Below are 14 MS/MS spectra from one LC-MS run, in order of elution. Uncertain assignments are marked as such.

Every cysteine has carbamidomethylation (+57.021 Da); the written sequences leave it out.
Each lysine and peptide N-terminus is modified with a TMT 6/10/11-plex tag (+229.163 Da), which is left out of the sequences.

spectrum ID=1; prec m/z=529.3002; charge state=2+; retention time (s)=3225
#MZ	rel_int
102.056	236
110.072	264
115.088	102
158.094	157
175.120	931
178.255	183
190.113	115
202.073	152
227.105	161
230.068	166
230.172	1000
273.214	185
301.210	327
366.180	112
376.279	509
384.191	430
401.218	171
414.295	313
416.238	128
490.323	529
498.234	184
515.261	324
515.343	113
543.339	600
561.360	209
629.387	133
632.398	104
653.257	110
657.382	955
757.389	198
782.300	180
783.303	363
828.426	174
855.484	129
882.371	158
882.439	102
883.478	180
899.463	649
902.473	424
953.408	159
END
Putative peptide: ALENPER
Probability: 95%
Could also be: n/a
Molecular formula: C42[13C]4H77N12[15N]O15 | Calculated mass: 1056.5767 Da | Bonds covered: 5 of 6 | Protein match: Phosphoglycerate kinase (pgk, B8FXW2)
Assignments:
102.056 → imm E
158.094 → y1-NH3
175.120 → y1
227.105 → int PE
230.172 → whole tag
273.214 → a1
301.210 → b1
384.191 → y3-NH3
401.218 → y3
414.295 → b2
498.234 → y4-NH3
515.261 → y4
515.343 → a3
543.339 → b3
629.387 → a4
657.382 → b4
757.389 → y6
855.484 → a6
883.478 → b6

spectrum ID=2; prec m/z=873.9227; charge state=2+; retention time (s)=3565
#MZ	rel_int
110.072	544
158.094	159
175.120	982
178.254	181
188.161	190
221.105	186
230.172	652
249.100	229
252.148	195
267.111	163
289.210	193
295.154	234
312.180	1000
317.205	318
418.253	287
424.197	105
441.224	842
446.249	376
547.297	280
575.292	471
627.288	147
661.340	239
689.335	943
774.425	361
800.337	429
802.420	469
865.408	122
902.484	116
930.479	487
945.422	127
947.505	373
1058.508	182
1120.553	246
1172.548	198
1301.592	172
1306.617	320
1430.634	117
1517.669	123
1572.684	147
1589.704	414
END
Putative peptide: SEENLQW[Trp->Kynurenin]ADEHR
Probability: 90%
Could also be: n/a
Molecular formula: C70[13C]4H112N21[15N]O27 | Calculated mass: 1745.8172 Da | Bonds covered: 10 of 11 | Protein match: Rubrerythrin (Dhaf_4567, B8FWS0)
Assignments:
110.072 → imm H
158.094 → y1-NH3
175.120 → y1
230.172 → whole tag
249.100 → int EH-H2O
267.111 → int EH
289.210 → a1
295.154 → y2-NH3
312.180 → y2
317.205 → b1
418.253 → a2
424.197 → y3-NH3
441.224 → y3
446.249 → b2
547.297 → a3
575.292 → b3
627.288 → y5
661.340 → a4
689.335 → b4
774.425 → a5
800.337 → y6-NH3
802.420 → b5
865.408 → parent-NH3(2+)
902.484 → a6
930.479 → b6
945.422 → y7
1058.508 → y8
1120.553 → b7
1172.548 → y9
1301.592 → y10
1306.617 → b9
1430.634 → y11

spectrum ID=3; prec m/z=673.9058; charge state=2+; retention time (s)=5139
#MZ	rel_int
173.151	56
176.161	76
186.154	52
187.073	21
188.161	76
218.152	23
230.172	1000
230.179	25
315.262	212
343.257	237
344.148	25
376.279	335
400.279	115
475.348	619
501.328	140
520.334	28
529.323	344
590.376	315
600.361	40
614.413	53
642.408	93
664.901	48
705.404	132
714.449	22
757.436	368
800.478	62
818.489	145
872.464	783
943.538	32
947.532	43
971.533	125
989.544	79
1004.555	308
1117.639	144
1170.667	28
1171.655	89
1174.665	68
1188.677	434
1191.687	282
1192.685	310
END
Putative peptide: LGELDDVK
Probability: 99%
Could also be: n/a
Molecular formula: C54[13C]8H105N11[15N]2O19 | Calculated mass: 1345.7859 Da | Bonds covered: 7 of 7 | Protein match: CO-methylating acetyl-CoA synthase (Dhaf_2797, B8FXA2)
Assignments:
187.073 → int GE
230.172 → whole tag
315.262 → a1
343.257 → b1
344.148 → int LDD
376.279 → y1
400.279 → b2
475.348 → y2
501.328 → a3
529.323 → b3
590.376 → y3
614.413 → a4
642.408 → b4
664.901 → parent-H2O(2+)
705.404 → y4
757.436 → b5
800.478 → y5-H2O
818.489 → y5
872.464 → b6
943.538 → a7
947.532 → y6
971.533 → b7
1004.555 → y7

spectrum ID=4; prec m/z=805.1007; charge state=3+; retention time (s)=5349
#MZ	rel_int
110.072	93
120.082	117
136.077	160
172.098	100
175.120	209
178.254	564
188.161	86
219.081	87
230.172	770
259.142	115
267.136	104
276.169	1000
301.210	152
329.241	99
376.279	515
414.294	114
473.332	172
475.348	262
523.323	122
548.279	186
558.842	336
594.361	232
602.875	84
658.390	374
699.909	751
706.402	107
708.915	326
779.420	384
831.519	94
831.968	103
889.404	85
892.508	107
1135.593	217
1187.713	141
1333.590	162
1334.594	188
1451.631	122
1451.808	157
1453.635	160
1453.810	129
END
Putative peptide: KVTEEAAQTVM[Oxidation]AEQGVTF
Probability: 90%
Could also be: n/a
Molecular formula: C99[13C]8H175N23[15N]2O35S | Calculated mass: 2412.2612 Da | Bonds covered: 7 of 17 | Protein match: Pyruvate, phosphate dikinase (Dhaf_4251, B8FUI7)
Assignments:
120.082 → imm F
230.172 → whole tag
267.136 → y2
523.323 → b5(2+)
558.842 → b6(2+)
594.361 → b7(2+)
658.390 → b8(2+)
699.909 → b9-H2O(2+)
708.915 → b9(2+)
831.968 → b11(2+)
1187.713 → b7

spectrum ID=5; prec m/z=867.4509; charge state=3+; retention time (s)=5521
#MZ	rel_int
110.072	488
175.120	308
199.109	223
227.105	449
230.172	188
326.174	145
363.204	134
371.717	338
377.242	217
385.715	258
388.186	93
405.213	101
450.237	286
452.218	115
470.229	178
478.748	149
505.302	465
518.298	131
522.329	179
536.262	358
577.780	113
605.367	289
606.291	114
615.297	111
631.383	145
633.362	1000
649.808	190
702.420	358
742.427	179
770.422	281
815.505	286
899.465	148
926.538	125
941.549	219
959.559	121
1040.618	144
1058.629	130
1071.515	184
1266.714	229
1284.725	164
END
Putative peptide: not identified

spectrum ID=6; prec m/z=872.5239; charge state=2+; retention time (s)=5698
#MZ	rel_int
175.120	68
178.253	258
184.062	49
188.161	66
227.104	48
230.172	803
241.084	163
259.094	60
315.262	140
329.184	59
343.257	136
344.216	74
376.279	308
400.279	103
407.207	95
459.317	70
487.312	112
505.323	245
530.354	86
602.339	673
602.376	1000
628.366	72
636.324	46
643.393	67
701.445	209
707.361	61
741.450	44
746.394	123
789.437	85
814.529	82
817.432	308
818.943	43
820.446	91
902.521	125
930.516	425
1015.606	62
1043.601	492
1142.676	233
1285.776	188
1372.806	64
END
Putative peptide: LGSN[Deamidated]GSAILVPEK
Probability: 99%
Could also be: n/a
Molecular formula: C72[13C]8H136N16[15N]2O24 | Calculated mass: 1743.0184 Da | Bonds covered: 11 of 12 | Protein match: Flagellar M-ring protein (Dhaf_4150, B8FTR6)
Assignments:
227.104 → int PE
230.172 → whole tag
315.262 → a1
329.184 → int GSAI
343.257 → b1
376.279 → y1
400.279 → b2
459.317 → a3
487.312 → b3
505.323 → y2
602.339 → b4
602.376 → y3
701.445 → y4
746.394 → b6
789.437 → a7
814.529 → y5
817.432 → b7
902.521 → a8
930.516 → b8
1015.606 → a9
1043.601 → b9
1142.676 → b10

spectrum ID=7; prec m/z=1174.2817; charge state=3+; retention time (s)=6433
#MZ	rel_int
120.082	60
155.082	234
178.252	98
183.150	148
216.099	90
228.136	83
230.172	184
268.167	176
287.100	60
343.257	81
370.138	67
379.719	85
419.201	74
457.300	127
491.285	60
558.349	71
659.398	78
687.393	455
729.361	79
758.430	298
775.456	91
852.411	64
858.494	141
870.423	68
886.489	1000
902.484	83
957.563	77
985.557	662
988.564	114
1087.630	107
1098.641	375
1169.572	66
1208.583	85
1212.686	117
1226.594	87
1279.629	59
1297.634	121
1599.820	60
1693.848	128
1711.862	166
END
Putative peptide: no peptide assigned

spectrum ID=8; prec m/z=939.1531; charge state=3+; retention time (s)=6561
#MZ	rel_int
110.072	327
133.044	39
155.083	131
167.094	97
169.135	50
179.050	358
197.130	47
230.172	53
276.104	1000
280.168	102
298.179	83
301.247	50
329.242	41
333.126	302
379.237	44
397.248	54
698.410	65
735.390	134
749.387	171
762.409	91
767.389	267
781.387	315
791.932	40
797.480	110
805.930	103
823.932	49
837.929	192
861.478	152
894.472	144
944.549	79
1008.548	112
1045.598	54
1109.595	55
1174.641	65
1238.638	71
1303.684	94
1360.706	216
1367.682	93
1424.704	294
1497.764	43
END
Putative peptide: VGM[Oxidation]TQVFTEEGHLIPVTVVEAGPC
Probability: 99%
Could also be: n/a
Molecular formula: C121[13C]4H200N29[15N]O39S2 | Calculated mass: 2814.4135 Da | Bonds covered: 14 of 23 | Protein match: Large ribosomal subunit protein uL3 (rplC, Q250N2)
Assignments:
110.072 → imm H
133.044 → imm C(cam)
155.083 → int GP
169.135 → int PV-CO
179.050 → y1
197.130 → int PV
230.172 → whole tag
276.104 → y2
280.168 → int PVT-H2O
298.179 → int PVT
301.247 → a1
329.242 → b1
333.126 → y3
397.248 → int PVTV
698.410 → b5-CH4SO
762.409 → b5
781.387 → b12(2+)
797.480 → b6-CH4SO
837.929 → b13(2+)
861.478 → b6
894.472 → b14(2+)
944.549 → b7-CH4SO
1008.548 → b7
1045.598 → b8-CH4SO
1109.595 → b8
1174.641 → b9-CH4SO
1238.638 → b9
1303.684 → b10-CH4SO
1360.706 → b11-CH4SO
1367.682 → b10
1424.704 → b11
1497.764 → b12-CH4SO

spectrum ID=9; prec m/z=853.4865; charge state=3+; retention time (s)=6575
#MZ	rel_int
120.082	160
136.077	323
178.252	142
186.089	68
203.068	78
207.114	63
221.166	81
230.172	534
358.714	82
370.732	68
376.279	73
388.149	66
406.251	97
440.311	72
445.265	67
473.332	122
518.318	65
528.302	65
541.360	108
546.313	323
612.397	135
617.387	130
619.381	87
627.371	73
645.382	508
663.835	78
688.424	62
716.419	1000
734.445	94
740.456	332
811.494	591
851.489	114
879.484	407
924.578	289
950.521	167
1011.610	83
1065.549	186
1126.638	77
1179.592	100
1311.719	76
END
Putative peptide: PLTAQAISDGQVIDSVNFKP
Probability: 99%
Could also be: n/a
Molecular formula: C109[13C]8H190N26[15N]2O35 | Calculated mass: 2557.4157 Da | Bonds covered: 11 of 19 | Protein match: Prokaryotic membrane lipoprotein lipid attachment site profile (Dhaf_4456, B8FVQ8)
Assignments:
120.082 → imm F
230.172 → whole tag
388.149 → int SDGQ
440.311 → b2
473.332 → y2
541.360 → b3
612.397 → b4
619.381 → int NFK
734.445 → y4
740.456 → b5
811.494 → b6
924.578 → b7
1011.610 → b8
1126.638 → b9
1311.719 → b11

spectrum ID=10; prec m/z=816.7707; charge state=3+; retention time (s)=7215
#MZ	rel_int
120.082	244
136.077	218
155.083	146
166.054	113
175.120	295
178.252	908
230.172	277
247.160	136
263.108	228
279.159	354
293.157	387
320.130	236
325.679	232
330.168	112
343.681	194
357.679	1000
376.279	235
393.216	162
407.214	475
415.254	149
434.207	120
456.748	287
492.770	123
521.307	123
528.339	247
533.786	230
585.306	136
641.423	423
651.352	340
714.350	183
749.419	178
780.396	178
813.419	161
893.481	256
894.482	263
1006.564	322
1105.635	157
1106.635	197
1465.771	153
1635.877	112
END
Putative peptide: M[Oxidation]AHEVVATEEVLIESLFER with an M+1 precursor
Probability: 95%
Could also be: n/a
Molecular formula: C105[13C]4H176N25[15N]O35S | Calculated mass: 2446.2617 Da | Bonds covered: 10 of 18 | Protein match: GCN5-related N-acetyltransferase (Dhaf_1688, B8FPS0)
Assignments:
120.082 → imm F
175.120 → y1
230.172 → whole tag
293.157 → b3(2+)
330.168 → int IES
357.679 → b4(2+)
407.214 → b5(2+)
434.207 → y3-NH3
456.748 → b6(2+)
521.307 → b3-CH4SO
533.786 → b8-H2O(2+)
585.306 → b3
651.352 → y5
714.350 → b4
749.419 → b5-CH4SO
780.396 → y6
813.419 → b5
893.481 → y7
894.482 → b6-H2O
1006.564 → y8
1105.635 → y9
1106.635 → y9 13C

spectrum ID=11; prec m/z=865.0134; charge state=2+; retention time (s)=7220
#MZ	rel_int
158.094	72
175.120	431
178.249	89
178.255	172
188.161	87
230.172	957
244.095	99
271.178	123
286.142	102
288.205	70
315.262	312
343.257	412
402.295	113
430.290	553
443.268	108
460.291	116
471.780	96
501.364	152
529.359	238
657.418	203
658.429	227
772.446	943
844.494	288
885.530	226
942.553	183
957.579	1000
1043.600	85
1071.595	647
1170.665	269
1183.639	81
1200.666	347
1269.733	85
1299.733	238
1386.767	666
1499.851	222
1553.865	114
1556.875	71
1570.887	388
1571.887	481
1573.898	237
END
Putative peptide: LSVQDIGEVVATLR
Probability: 99%
Could also be: n/a
Molecular formula: C73[13C]4H134N19[15N]O24 | Calculated mass: 1727.9984 Da | Bonds covered: 12 of 13 | Protein match: Precorrin-4 C11-methyltransferase (Dhaf_1298, B8G236)
Assignments:
158.094 → y1-NH3
175.120 → y1
230.172 → whole tag
244.095 → int QD
271.178 → y2-NH3
286.142 → int DIG
288.205 → y2
315.262 → a1
343.257 → b1
402.295 → a2
430.290 → b2
443.268 → y4-NH3
460.291 → y4
501.364 → a3
529.359 → b3
657.418 → b4
658.429 → y6
772.446 → b5
844.494 → y8
885.530 → b6
942.553 → b7
957.579 → y9
1043.600 → a8
1071.595 → b8
1170.665 → b9
1183.639 → y11-NH3
1200.666 → y11
1269.733 → b10
1299.733 → y12
1386.767 → y13

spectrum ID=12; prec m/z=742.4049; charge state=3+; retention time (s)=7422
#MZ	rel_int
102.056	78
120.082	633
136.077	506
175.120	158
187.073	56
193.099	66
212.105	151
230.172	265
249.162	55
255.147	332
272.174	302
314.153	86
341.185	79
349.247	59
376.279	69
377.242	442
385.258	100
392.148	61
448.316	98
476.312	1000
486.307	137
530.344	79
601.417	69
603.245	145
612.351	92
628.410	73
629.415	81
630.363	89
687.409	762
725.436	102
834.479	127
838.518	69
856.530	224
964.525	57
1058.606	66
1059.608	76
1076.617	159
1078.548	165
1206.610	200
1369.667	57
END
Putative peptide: none found

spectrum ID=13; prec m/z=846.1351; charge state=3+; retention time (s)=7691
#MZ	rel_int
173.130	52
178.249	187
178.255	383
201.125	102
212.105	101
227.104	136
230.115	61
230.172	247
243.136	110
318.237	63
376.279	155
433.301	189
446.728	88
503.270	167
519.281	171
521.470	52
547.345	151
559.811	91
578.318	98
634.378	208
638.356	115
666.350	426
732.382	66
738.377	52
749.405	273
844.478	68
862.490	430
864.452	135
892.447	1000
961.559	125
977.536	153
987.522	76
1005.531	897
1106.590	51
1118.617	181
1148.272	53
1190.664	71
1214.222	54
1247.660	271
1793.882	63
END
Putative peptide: AW[Dioxidation]FPEIIEVGATVLDSNGK
Probability: 90%
Could also be: n/a
Molecular formula: C110[13C]8H184N24[15N]2O35 | Calculated mass: 2535.3626 Da | Bonds covered: 14 of 18 | Protein match: Exonuclease RNase T and DNA polymerase III (Dhaf_2950, B8FYQ0)
Assignments:
173.130 → int TV-CO
201.125 → int TV
212.105 → int GAT-H2O
227.104 → int PE
230.115 → int GAT
230.172 → whole tag
243.136 → int EI
376.279 → y1
433.301 → y2
519.281 → b2
547.345 → y3
634.378 → y4
638.356 → a3
666.350 → b3
732.382 → y5-NH3
749.405 → y5
844.478 → y6-H2O
862.490 → y6
864.452 → a5
892.447 → b5
961.559 → y7
977.536 → a6
987.522 → b6-H2O
1005.531 → b6
1118.617 → b7
1190.664 → y10
1247.660 → b8

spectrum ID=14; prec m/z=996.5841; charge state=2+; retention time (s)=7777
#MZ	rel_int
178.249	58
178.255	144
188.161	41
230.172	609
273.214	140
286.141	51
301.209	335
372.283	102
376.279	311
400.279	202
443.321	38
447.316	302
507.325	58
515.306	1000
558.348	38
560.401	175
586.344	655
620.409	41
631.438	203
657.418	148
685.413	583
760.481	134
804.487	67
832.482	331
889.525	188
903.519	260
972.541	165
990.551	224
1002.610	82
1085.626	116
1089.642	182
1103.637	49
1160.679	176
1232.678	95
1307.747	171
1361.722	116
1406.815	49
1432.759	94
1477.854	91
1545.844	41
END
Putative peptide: AVN[Deamidated]AVFASIEEALAK
Probability: 99%
Could also be: n/a
Molecular formula: C85[13C]8H152N18[15N]2O27 | Calculated mass: 1991.1345 Da | Bonds covered: 14 of 14 | Protein match: Histone family protein DNA-binding protein (Dhaf_0135, B8FZC1)
Assignments:
230.172 → whole tag
273.214 → a1
286.141 → int VN[Deamidated]A
301.209 → b1
372.283 → a2
376.279 → y1
400.279 → b2
447.316 → y2
515.306 → b3
558.348 → a4
560.401 → y3
586.344 → b4
631.438 → y4
657.418 → a5
685.413 → b5
760.481 → y5
804.487 → a6
832.482 → b6
889.525 → y6
903.519 → b7
972.541 → b8-H2O
990.551 → b8
1002.610 → y7
1085.626 → b9-H2O
1089.642 → y8
1103.637 → b9
1160.679 → y9
1232.678 → b10
1307.747 → y10
1361.722 → b11
1406.815 → y11
1432.759 → b12
1477.854 → y12
1545.844 → b13

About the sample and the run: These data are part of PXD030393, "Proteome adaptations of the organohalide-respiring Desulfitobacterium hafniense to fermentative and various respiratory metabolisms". organism=Desulfitobacterium hafniense DCB-2. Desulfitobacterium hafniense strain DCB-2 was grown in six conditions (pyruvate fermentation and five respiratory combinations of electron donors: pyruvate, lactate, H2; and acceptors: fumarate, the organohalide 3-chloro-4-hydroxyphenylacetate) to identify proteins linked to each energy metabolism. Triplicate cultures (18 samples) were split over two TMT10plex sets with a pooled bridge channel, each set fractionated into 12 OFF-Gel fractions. Sample conditions: strain: DCB-2; material: cells; extract: OFF-Gel peptide fraction; fraction: 01. Cleaved with trypsin. The spectra come from Orbitrap Fusion Lumos, and fragmentation was by HCD.